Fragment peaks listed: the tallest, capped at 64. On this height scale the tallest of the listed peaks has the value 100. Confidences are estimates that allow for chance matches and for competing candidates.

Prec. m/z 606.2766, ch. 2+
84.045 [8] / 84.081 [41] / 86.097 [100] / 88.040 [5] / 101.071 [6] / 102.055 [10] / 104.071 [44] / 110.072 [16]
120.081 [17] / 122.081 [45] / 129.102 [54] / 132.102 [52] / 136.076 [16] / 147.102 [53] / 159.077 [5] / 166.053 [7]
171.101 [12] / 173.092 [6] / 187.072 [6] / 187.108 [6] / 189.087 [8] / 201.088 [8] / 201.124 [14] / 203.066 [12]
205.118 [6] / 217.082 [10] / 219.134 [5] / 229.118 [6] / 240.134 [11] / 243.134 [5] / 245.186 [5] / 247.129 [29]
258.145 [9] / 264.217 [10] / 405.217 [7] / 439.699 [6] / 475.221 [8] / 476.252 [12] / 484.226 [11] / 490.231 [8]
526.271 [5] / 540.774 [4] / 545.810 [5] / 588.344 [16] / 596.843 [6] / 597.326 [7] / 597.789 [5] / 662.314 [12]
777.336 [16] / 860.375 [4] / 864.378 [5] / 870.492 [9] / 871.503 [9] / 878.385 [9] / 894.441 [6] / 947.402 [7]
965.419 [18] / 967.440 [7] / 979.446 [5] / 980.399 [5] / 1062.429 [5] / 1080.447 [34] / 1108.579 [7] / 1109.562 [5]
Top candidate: KEFAGEDTSDL
Estimated confidence: 99%
Not ruled out: none found
Chemical formula: C51H78N12O22; Theoretical neutral mass: 1210.5354 Da; Error: +2.7 ppm; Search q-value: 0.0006; Source protein: Exportin-1 (XPO1, O14980); Position in protein: 1023-1033; Organism: Homo sapiens; Precursor neutral mass: 1210.539 Da; Stretches of unproven order: K1-E2, G5-E6
Ions assigned: {"132.102": "y1", "247.129": "y2", "258.145": "b2", "405.217": "b3", "476.252": "b4", "662.314": "b6", "777.336": "b7", "878.385": "b8", "439.699": "b8++", "965.419": "b9", "1080.447": "b10", "229.118": "y2-H2O", "240.134": "b2-H2O", "860.375": "b8-H2O", "947.402": "b9-H2O", "1062.429": "b10-H2O", "84.045": "imm. E-H2O", "84.081": "imm. K-NH3", "86.097": "imm. L/I", "88.040": "imm. D", "102.055": "imm. E", "120.081": "imm. F"}

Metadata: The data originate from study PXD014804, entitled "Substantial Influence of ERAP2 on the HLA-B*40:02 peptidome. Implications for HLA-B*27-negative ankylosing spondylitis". Origin (species): Homo sapiens. The sample: strain: HMy2.C1R transfected with HLA-B*40:02; material: B lymphoblastoid cells; extract: HLA class I-bound peptides (W6/32 immunoaffinity, acid elution). The analysis was done without digesting the sample with a protease. The measurements used Q Exactive as the mass spectrometer and HCD for fragmentation.